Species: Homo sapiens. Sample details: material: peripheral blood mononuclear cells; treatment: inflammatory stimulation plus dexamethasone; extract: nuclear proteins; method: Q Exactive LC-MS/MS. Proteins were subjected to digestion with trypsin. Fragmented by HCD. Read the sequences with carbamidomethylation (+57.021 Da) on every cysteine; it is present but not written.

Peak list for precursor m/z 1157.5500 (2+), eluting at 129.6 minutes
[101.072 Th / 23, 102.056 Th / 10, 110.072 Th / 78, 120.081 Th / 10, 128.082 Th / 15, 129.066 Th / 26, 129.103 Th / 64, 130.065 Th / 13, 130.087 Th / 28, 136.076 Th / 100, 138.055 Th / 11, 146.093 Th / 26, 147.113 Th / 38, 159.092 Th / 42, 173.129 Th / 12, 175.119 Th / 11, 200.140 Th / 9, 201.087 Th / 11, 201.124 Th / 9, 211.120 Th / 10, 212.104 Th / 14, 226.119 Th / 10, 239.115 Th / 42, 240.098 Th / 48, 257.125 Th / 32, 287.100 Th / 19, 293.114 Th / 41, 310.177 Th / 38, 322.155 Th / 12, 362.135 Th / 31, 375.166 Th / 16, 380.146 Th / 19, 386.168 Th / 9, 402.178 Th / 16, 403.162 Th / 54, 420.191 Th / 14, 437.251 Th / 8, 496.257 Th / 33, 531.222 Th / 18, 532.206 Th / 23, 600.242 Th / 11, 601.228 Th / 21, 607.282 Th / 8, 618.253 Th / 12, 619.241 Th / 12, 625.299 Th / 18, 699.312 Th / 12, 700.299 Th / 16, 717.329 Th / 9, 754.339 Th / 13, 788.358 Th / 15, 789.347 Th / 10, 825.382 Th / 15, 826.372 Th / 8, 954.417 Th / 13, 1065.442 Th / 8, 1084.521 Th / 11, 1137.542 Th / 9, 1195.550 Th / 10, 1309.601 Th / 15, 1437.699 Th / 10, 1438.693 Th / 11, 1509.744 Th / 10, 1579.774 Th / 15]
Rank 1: QQYESVAAKNLQEAEEWYK, probability 0.99
Molecular formula: C103H152N26O35 | Share of listed intensity explained: 70% | Source protein: Vimentin (VIM, P08670) | Observed mass: 2313.085 Da | Residues the ladder does not order: E4-V6, L11-Q12
Interpreted peaks:
101.07: a1
102.06: imm(E)
129.10: y1-18
130.09: y1-17
136.08: imm(Y)
147.11: y1
159.09: imm(W)
200.14: int AK
201.09: int EA
239.12: b2-18
240.10: b2-17
257.13: b2
293.11: int YE
310.18: y2
362.14: int YES-18
380.15: int YES
402.18: b3-18
403.16: b3-17
420.19: b3
496.26: y3
531.22: b4-18
532.21: b4-17
607.28: y4-18
618.25: b5-18
619.24: b5-17
625.30: y4
717.33: b6-18
754.34: y5
788.36: b7-18
789.35: b7-17
825.38: y6
954.42: y7
1065.44: y8-17
1084.52: b18(2+)
1195.55: y9
1309.60: y10
1437.70: y11
1438.69: y11 iso1
1579.77: y13